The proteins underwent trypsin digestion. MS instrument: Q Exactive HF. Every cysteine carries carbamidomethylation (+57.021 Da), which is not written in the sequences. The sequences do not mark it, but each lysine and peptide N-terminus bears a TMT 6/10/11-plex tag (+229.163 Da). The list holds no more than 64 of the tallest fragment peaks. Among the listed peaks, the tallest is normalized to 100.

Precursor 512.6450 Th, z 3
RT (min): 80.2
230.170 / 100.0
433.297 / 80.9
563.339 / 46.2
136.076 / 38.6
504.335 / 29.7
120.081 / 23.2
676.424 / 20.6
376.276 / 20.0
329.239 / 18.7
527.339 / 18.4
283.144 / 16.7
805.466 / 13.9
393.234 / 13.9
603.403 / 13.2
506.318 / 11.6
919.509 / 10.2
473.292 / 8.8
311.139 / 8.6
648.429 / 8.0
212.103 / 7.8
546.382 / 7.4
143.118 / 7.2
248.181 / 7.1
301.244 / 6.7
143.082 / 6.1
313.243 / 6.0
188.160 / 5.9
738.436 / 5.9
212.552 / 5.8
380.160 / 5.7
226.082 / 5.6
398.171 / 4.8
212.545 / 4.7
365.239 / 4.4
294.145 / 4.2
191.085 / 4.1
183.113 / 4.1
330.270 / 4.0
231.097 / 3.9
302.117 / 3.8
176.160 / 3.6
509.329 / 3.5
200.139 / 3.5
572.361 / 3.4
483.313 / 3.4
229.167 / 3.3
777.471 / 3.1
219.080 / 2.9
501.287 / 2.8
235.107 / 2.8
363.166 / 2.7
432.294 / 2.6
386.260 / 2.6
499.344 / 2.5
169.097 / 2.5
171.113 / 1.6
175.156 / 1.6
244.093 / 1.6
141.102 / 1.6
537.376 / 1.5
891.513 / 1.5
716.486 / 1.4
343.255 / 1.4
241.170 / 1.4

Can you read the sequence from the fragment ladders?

The precursor m/z of 512.6450 at charge 3+ translates to a neutral mass of 1534.913 Da.

In the y series, reading runs from the C-terminus and begins at water plus a proton (19.018):
y1 376.276: +357.258 = K(+229.16)
y2 433.297: +57.021 = G
y3 504.335: +71.038 = A
How far from the last y ion to MH+? 1031.59 = a gap that this step does not resolve

b series, N-terminal end first, starting from the mass of a proton (1.007):
b1 393.234: +392.227 = Y with the terminal +229.16
b2 506.318: +113.084 = L/I
b3 563.339: +57.021 = G
b4 676.424: +113.085 = L/I
b5 805.466: +129.042 = E
b6 919.509: +114.043 = N

Across the two ladders, b 919.509 to the complement of y 504.335: 113.08 = L/I

The spectrum matches YLGIENLAGK, whose calculated mass is 1534.912 Da. Telling L from I takes more than these masses.

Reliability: confident, 99%
Identified fragments: 136.076 immonium Y, 143.118 internal-LG-CO, 171.113 internal-LG, 226.082 internal-EN-H2O, 230.170 cleaved tag, 244.093 internal-EN, 365.239 a(1), 376.276 y(1), 393.234 b(1), 433.297 y(2), 504.335 y(3), 506.318 b(2), 563.339 b(3), 648.429 a(4), 676.424 b(4), 777.471 a(5), 805.466 b(5), 891.513 a(6), 919.509 b(6)